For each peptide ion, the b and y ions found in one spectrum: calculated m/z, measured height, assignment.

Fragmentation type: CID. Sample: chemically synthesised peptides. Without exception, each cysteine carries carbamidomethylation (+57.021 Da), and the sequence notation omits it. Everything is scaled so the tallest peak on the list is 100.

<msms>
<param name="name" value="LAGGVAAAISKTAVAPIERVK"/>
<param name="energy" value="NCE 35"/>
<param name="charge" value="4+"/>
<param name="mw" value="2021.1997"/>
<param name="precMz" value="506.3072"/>
<mass_to_charge>147.113 185.128 201.645 215.475 242.150 246.181 266.166 271.504 299.171 328.206 361.889 371.235 398.240 402.282 404.587 406.753 433.598 456.287 469.277 470.285 471.293 494.972 518.651 520.809 531.325 540.314 542.330 556.327 575.352 594.360 605.861 606.377 611.351 637.046 641.380 644.409 649.893 689.906 706.435 724.435 741.462 777.472 810.970 811.467 812.499 812.991 862.525 889.020 911.567 939.562 1040.610 1083.652 1281.753</mass_to_charge>
<intensity>1 32 1 1 3 1 1 1 3 1 2 22 9 2 1 7 2 5 7 6 6 17 10 1 3 5 39 4 28 32 6 4 4 100 15 3 12 1 7 3 26 14 1 1 9 9 1 1 1 1 1 1 1</intensity>
<ion>"y1" "b2" "y3^2" "y5^3" "b3" "y2" "y4^2" "y7^3" "b4" "y9^3" "y10^3" "y6^2" "b5" "y3" "y11^3" "y7^2" "y12^3" "y8^2" "b6" "b11^2" "y13^3" "y14^3" "y15^3" "b12^2" "y4" "b7" "y10^2" "b13^2" "y17^3" "y18^3" "b14^2" "y11^2" "b8" "y20^3" "b15^2" "y5" "y12^2" "b16^2" "y13^2" "b9" "y6" "y15^2" "b18^2" "b10" "y7" "y16^2" "y17^2" "b19^2" "y8" "b11" "b12" "y10" "b15"</ion>
</msms>

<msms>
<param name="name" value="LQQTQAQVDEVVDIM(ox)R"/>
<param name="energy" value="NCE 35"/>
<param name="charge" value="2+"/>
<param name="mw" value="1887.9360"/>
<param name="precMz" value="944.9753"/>
<mass_to_charge>322.154 370.208 435.238 471.256 546.274 550.265 599.315 645.822 649.334 670.352 709.851 748.402 760.375 798.410 824.404 877.445 888.433 897.479 992.472 1012.506 1091.540 1141.548 1219.599 1240.617 1290.636 1339.685 1418.694 1454.712 1519.742 1567.796 1647.801 1714.832</mass_to_charge>
<intensity>13 8 20 6 1 87 13 2 57 16 2 36 2 23 37 30 2 39 100 19 66 16 65 35 92 56 19 18 27 19 8 8</intensity>
<ion>"y2" "b3" "y3" "b4" "y9^2" "y4" "b5" "y11^2" "y5" "b6" "y12^2" "y6" "y13^2" "b7" "y14^2" "y7" "y15^2" "b8" "y8" "b9" "y9" "b10" "y10" "b11" "y11" "b12" "y12" "b13" "y13" "b14" "y14" "b15"</ion>
</msms>

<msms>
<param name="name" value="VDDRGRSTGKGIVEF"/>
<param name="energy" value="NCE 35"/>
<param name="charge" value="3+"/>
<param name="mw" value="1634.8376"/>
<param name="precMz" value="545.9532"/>
<mass_to_charge>166.086 215.103 243.619 272.130 295.129 330.130 346.703 350.180 375.213 393.696 394.197 425.737 444.220 469.253 472.731 486.231 507.281 536.778 564.303 565.289 575.814 621.831 653.865 671.365 699.353 711.378 735.887 749.419 768.892 786.385 850.467 887.433 937.499 944.454 1129.571 1150.621 1242.655</mass_to_charge>
<intensity>13 1 1 1 4 2 1 3 1 1 3 9 1 17 6 3 8 8 44 11 2 36 6 72 17 4 100 1 1 1 1 1 1 1 1 1 1</intensity>
<ion>"y1" "b2" "b4^2" "b5^2" "y2" "b3" "y6^2" "b6^2" "y7^2" "b7^2" "y3" "y8^2" "b8^2" "y9^2" "b9^2" "b4" "y4" "b10^2" "y5" "b11^2" "y11^2" "b12^2" "y12^2" "b13^2" "b6" "y13^2" "b14^2" "y7" "y14^2" "b7" "y8" "b8" "y9" "b9" "b11" "y11" "b12"</ion>
</msms>

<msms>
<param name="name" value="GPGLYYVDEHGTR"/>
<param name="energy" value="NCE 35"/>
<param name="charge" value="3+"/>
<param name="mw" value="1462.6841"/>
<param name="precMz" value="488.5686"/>
<mass_to_charge>155.081 167.098 175.119 212.103 235.627 276.167 300.148 325.187 333.188 357.662 407.196 470.247 566.259 570.259 599.290 626.801 645.293 651.314 655.312 703.839 714.317 750.382 813.385 865.409 976.448 994.452 1131.510 1139.512 1188.532</mass_to_charge>
<intensity>3 1 1 6 5 1 8 10 5 5 7 25 1 100 2 10 1 1 63 1 8 1 3 3 1 1 1 1 1</intensity>
<ion>"b2" "y3^2" "y1" "b3" "y4^2" "y2" "y5^2" "b4" "y3" "y6^2" "y7^2" "y4" "b10^2" "y9^2" "y5" "y10^2" "b12^2" "b6" "y11^2" "y12^2" "y6" "b7" "y7" "b8" "y8" "b9" "b10" "y9" "b11"</ion>
</msms>

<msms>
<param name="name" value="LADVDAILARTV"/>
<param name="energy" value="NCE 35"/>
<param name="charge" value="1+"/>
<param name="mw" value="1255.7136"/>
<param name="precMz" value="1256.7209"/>
<mass_to_charge>375.235 399.224 446.272 514.251 559.356 585.288 672.440 698.372 743.477 811.456 858.504 882.493 957.573 1038.594 1072.600 1139.642 1143.637</mass_to_charge>
<intensity>1 1 1 1 2 2 2 4 100 1 5 1 78 10 8 5 1</intensity>
<ion>"y3" "b4" "y4" "b5" "y5" "b6" "y6" "b7" "y7" "b8" "y8" "b9" "y9" "b10" "y10" "b11" "y11"</ion>
</msms>

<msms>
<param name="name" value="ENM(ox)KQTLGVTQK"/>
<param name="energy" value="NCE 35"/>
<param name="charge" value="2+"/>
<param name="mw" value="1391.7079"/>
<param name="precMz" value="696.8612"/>
<mass_to_charge>244.093 275.171 323.200 373.724 376.219 391.128 437.753 459.721 475.287 509.255 519.223 532.309 575.318 623.808 632.340 645.393 647.282 746.441 748.329 861.413 874.499 918.435 1002.594 1017.503 1118.551 1149.630 1246.610</mass_to_charge>
<intensity>3 7 1 4 75 8 4 1 11 3 4 100 32 13 51 38 43 64 5 18 64 5 27 24 4 4 9</intensity>
<ion>"b2" "y2" "y6^2" "y7^2" "y3" "b3" "y8^2" "b8^2" "y4" "b9^2" "b4" "y5" "y10^2" "b11^2" "y11^2" "y6" "b5" "y7" "b6" "b7" "y8" "b8" "y9" "b9" "b10" "y10" "b11"</ion>
</msms>

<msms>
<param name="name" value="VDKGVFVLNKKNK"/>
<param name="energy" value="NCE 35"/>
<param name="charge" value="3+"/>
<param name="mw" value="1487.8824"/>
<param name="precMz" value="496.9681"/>
<mass_to_charge>147.113 200.613 215.103 250.147 259.176 261.156 316.198 323.682 343.198 372.740 373.216 389.251 400.219 422.274 429.758 486.779 499.287 517.346 545.343 550.827 573.853 614.874 631.389 637.901 646.356 671.896 695.414 744.473 745.424 843.541 858.508 972.551 990.609 1089.678 1100.646 1146.699 1228.741</mass_to_charge>
<intensity>1 1 10 1 1 6 2 1 3 7 4 5 3 3 2 8 2 4 3 1 55 19 21 100 13 29 66 11 23 2 3 2 2 1 1 1 1</intensity>
<ion>"y1" "b4^2" "b2" "b5^2" "y4^2" "y2" "y5^2" "b6^2" "b3" "y6^2" "b7^2" "y3" "b4" "y7^2" "b8^2" "b9^2" "b5" "y4" "y9^2" "b10^2" "y10^2" "b11^2" "y5" "y11^2" "b6" "b12^2" "y12^2" "y6" "b7" "y7" "b8" "b9" "y8" "y9" "b10" "y10" "b11"</ion>
</msms>

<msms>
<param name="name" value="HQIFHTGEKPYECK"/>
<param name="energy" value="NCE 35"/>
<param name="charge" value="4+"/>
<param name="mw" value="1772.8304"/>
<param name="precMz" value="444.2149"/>
<mass_to_charge>133.566 147.113 190.108 218.597 255.466 266.125 274.473 275.471 307.143 317.487 318.485 332.172 337.492 348.655 360.186 371.174 379.209 382.696 392.537 411.206 412.702 416.861 436.186 446.891 465.884 475.728 489.905 503.578 526.277 543.249 546.264 556.258 599.249 624.788 663.336 696.302 698.322 734.354 754.864 764.384 814.370 821.405 824.397 950.448 953.440 1010.461 1078.543 1111.509</mass_to_charge>
<intensity>1 2 1 1 1 18 1 1 38 1 24 33 1 94 7 4 14 14 3 30 10 31 40 1 3 10 14 13 34 100 12 92 19 11 4 28 8 3 1 1 1 1 3 1 1 1 1 1</intensity>
<ion>"b2^2" "y1" "b3^2" "y3^2" "b6^3" "b2" "b7^3" "y6^3" "y2" "b8^3" "y7^3" "b5^2" "y8^3" "y5^2" "b9^3" "y9^3" "b3" "b6^2" "b10^3" "b7^2" "y6^2" "y10^3" "y3" "b11^3" "y11^3" "b8^2" "b12^3" "y12^3" "b4" "b13^3" "y13^3" "y9^2" "y4" "y10^2" "b5" "y5" "y11^2" "b12^2" "y12^2" "b6" "b13^2" "b7" "y6" "b8" "y7" "y8" "b9" "y9"</ion>
</msms>

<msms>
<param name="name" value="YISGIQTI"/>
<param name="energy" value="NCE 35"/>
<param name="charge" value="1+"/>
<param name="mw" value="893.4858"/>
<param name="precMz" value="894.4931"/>
<mass_to_charge>277.155 361.208 364.187 421.208 474.292 531.314 534.292 618.346 662.351 731.430 763.398</mass_to_charge>
<intensity>2 24 3 27 3 16 64 68 87 2 100</intensity>
<ion>"b2" "y3" "b3" "b4" "y4" "y5" "b5" "y6" "b6" "y7" "b7"</ion>
</msms>

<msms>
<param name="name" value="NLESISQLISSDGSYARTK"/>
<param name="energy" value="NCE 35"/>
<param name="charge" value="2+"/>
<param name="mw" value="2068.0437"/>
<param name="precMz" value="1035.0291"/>
<mass_to_charge>357.177 404.262 444.209 475.299 536.257 557.293 592.799 638.362 644.325 649.341 713.370 725.394 756.886 772.384 782.416 813.428 856.944 885.468 897.442 911.453 921.466 978.008 984.474 998.552 1071.506 1085.584 1172.616 1184.591 1287.643 1297.675 1344.664 1425.733 1512.765 1594.760 1625.849 1665.797 1712.881 1821.898 1841.924 1922.945</mass_to_charge>
<intensity>6 5 6 5 4 5 3 13 7 5 8 9 10 11 100 10 41 25 17 7 23 28 28 29 87 7 1 54 10 38 2 17 43 2 8 1 6 2 2 3</intensity>
<ion>"b3" "y3" "b4" "y4" "y10^2" "b5" "y11^2" "y5" "b6" "y12^2" "y13^2" "y6" "y14^2" "b7" "y7" "y15^2" "y16^2" "b8" "y8" "b17^2" "y17^2" "y18^2" "y9" "b9" "y10" "b10" "b11" "y11" "b12" "y12" "b13" "y13" "y14" "b15" "y15" "b16" "y16" "b17" "y17" "b18"</ion>
</msms>

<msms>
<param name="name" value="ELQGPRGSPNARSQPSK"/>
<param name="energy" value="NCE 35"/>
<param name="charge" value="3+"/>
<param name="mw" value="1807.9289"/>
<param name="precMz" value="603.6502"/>
<mass_to_charge>230.132 234.145 243.134 331.198 341.188 371.193 387.217 413.214 428.214 444.238 459.256 492.765 525.267 536.281 546.288 564.791 632.331 642.842 675.847 681.368 691.368 702.389 719.879 738.389 739.877 773.426 783.908 788.403 825.421 831.919 887.469 922.474 984.522 1036.517 1071.554 1107.554 1128.576</mass_to_charge>
<intensity>1 2 1 11 2 1 2 1 1 2 1 8 2 2 5 6 7 1 6 2 10 6 29 1 56 3 30 5 6 100 1 1 2 1 1 1 1</intensity>
<ion>"y4^2" "y2" "b2" "y3" "b6^2" "b3" "y7^2" "b8^2" "b4" "y8^2" "y4" "y9^2" "b5" "y10^2" "y5" "y11^2" "b12^2" "y12^2" "b13^2" "b6" "y13^2" "y6" "y14^2" "b7" "b14^2" "y7" "y15^2" "b15^2" "b8" "b16^2" "y8" "b9" "y9" "b10" "y10" "b11" "y11"</ion>
</msms>

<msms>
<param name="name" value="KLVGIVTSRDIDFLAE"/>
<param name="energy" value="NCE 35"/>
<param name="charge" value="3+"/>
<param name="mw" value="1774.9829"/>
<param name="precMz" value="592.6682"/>
<mass_to_charge>171.131 219.098 242.186 256.184 332.182 341.255 356.242 398.276 477.808 479.250 511.360 533.264 535.322 583.788 610.429 633.322 649.377 689.864 707.361 711.476 718.375 722.912 767.909 779.454 798.508 814.972 822.388 824.451 954.609 978.489 1065.521 1069.636 1166.569 1182.720</mass_to_charge>
<intensity>1 11 1 1 5 1 1 1 2 4 1 1 3 3 1 1 8 1 1 1 1 30 1 74 1 100 1 1 1 1 1 1 1 1</intensity>
<ion>"b3^2" "y2" "b2" "b5^2" "y3" "b3" "b7^2" "b4" "b9^2" "y4" "b5" "y9^2" "b10^2" "y10^2" "b6" "y11^2" "b12^2" "y12^2" "y6" "b7" "y13^2" "b13^2" "y14^2" "b14^2" "b8" "b15^2" "y7" "y15^2" "b9" "y8" "y9" "b10" "y10" "b11"</ion>
</msms>